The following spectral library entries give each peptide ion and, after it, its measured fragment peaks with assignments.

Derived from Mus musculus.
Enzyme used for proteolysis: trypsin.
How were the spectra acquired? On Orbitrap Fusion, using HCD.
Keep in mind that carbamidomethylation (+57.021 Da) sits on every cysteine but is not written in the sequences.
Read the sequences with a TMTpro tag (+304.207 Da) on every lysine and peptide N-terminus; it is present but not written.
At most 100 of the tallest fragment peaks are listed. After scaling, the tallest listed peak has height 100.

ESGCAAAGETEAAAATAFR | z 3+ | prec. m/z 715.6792
173.5011,100
149.5623,93
880.4177,80 b6
149.5684,77
359.6893,75
451.3217,70
655.4120,69
778.4225,67 y8
707.3845,65 y7
405.1944,65
647.3323,63
440.7130,55
809.3792,55 b5
636.3479,52 y6
951.4542,50 b7
907.4653,48 y9
1008.4984,47
738.3409,43 b4
997.5668,42
1194.5823,41 y12
110.0715,40
565.3120,36 y5
369.6750,32
149.5783,32
324.1708,32
532.7204,31
268.1293,31
173.4881,30
149.5570,29
149.5463,29
546.8222,28
149.5516,27
149.5840,25
120.0814,23 imm F
754.4777,22
754.3188,22
432.1979,22
1126.4719,22
393.2250,21 y3
940.5436,21
286.1408,20
1265.6012,20
1121.3401,20
1729.0217,18
1176.5676,18 y12-H2O
483.7112,18
1417.8480,17
309.6974,17
230.1712,17
480.3641,17
710.8423,16
185.0917,16
414.8215,16
102.0551,16 imm E
278.2696,16
304.0350,15
173.5147,15
167.0818,14
231.0986,14
149.5729,14
149.5266,14
153.1216,12
113.0391,10
101.6181,10
103.3961,10
Assignment confidence: 0.99

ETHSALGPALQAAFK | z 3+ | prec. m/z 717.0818
451.3220,100 y1
415.7213,74 b5++
500.7749,74 b7++
380.2029,74 b4++
584.8201,61 b9++
406.7162,59 b5-H2O++
598.3907,56 y2
669.4282,51 y3
472.2642,51 b6++
740.4653,47 y4
371.1978,46 b4-H2O++
149.5674,39
336.6868,35 b3++
830.4354,28 b5
798.4742,27
458.2662,27
149.5569,27
868.5238,26 y5
943.5210,25 b6
323.2264,24
570.8231,24
641.3627,22 b10++
120.0811,22 imm F
535.3076,22 b2
1000.5427,21 b7
549.3005,21 b8++
101.0712,20 imm Q
149.5776,20
230.1710,20
169.0974,20 int PA
110.0714,19 imm H
812.4245,19 b5-H2O
305.2157,19 whole tag
705.3905,19 b11++
797.4728,19
564.4059,19
322.6891,18
242.1507,17 int LQ
149.5474,16
538.3551,15
759.3942,15 b4
233.1650,15
897.5419,14
389.2188,14
851.4974,14 y5-NH3
672.3670,13 b3
696.4236,13
627.3665,13
388.2907,13
339.2036,13 int ALGP
691.3961,13
740.9096,12 b12++
981.6117,12 y6
366.2043,11
434.2581,11 b1
173.5017,11
136.0762,11
401.7223,11
915.5255,11 a6
548.3735,10
149.5867,10
392.7183,10
226.1192,10 int GPA
896.5392,10
685.4168,9
949.4817,9
155.0825,9 int GP
311.2080,9
175.1193,9
1848.5167,8
418.2997,8
1510.0189,8
1044.6056,8
149.5960,7
995.0695,7
404.2846,7
149.6053,7
1849.6003,7
149.5378,7
209.6528,7
141.1026,7 int PA-CO
763.3806,7
492.2708,7 b7-H2O++ isotope
1275.6953,6
410.2411,6 int PALQ
1588.8330,6
1279.7245,6
1206.7208,6 y9
1040.3861,6
463.2538,6 b6-H2O++
1038.9376,6
149.5285,6
850.5139,6
149.6601,6
268.1665,6 int LGP
491.7678,6 b7-H2O++
573.2853,6
540.2919,5 b8-H2O++
313.1881,5 int ALQ
185.0928,5
Assignment confidence: 0.99

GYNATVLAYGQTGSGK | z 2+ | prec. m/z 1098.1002
173.5015,100
910.5011,49 b6
1023.5854,47 b7
938.5284,46 y7
1094.6216,43 b8
811.4321,40 b5
1101.5911,33 y8
1172.6292,27 y9
230.1713,26
753.4474,26 y5
639.3480,24 b3
710.3845,23 b4
652.3992,23 y4
1285.7172,20 y10
508.3458,19 y2
1089.5950,17 precursor-NH3++
476.9340,15
525.3022,15 b2
882.5056,15 a6
451.3231,15 y1
682.3846,14 a4
1257.6785,14 b9
595.3752,14 y3
362.2383,12 b1
173.4923,11
892.4839,11 b6-H2O
476.8816,10
476.9682,9
709.5607,9
945.4606,9
793.4185,9 b5-H2O
1695.1105,8
491.4588,8
514.9860,8
365.2793,7
136.0761,7 imm Y
422.7060,7
246.8091,7
138.0558,6
167.8953,6
153.9250,6
122.7473,5
116.5194,5
120.1201,5
102.9102,5
110.0721,4
Assignment confidence: 0.99

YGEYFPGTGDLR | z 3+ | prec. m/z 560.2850
120.0809,100 imm F
451.3211,69
548.3745,60
136.0758,39 imm Y
715.3741,29 y7
159.0918,29
779.4058,26
654.3434,25 b3
274.6906,23
619.3746,22
305.2149,21 whole tag
288.2034,21 y2
149.5659,20
580.3635,20
404.2839,19
688.3961,19
221.1286,18
817.4053,13 b4
447.2900,12
149.5579,12
618.3212,12 y6
983.4952,12
548.3360,11
551.3519,11
388.2889,10
249.1237,10
230.1704,10
149.5803,9
376.2523,9
789.4130,9 a4
292.1295,8
358.1912,8 y7++
751.4102,8
344.7018,8
376.2890,7
564.4052,7
149.5514,7
102.0550,7 imm E
149.5732,7
301.1854,6
101.0710,6
175.1190,6 y1
110.0713,6
455.7591,5
173.4961,5
149.5438,5
452.2855,5
562.3526,5
926.4726,5
679.4126,5
149.5869,4
566.3479,4
565.3646,4
626.3489,4 a3
183.1497,4
516.2700,4
530.3270,4
442.2518,4
351.2368,4
601.3655,4
616.3450,4
418.2993,4
149.5938,3
149.5370,3
119.0493,3
177.1026,3
666.4081,3
959.7375,3
428.1775,3 int PGTGD
800.4495,3
190.0536,3
936.4880,3
181.0972,3
766.4413,3
310.1902,3
170.0602,3
752.4644,3
468.2788,3 b1
515.7714,3
188.6470,3
274.1191,3
1687.6500,3
235.1194,3
318.7042,3
280.1119,3
365.1273,3
349.1865,3 y7-H2O++
816.4047,3
281.6806,3
159.0846,3
695.4431,3
412.1851,3
232.1773,3
187.0861,3
698.4149,3
525.2996,3 b2
149.6006,3
308.1069,3
450.3186,3
149.5241,2
Assignment confidence: 0.99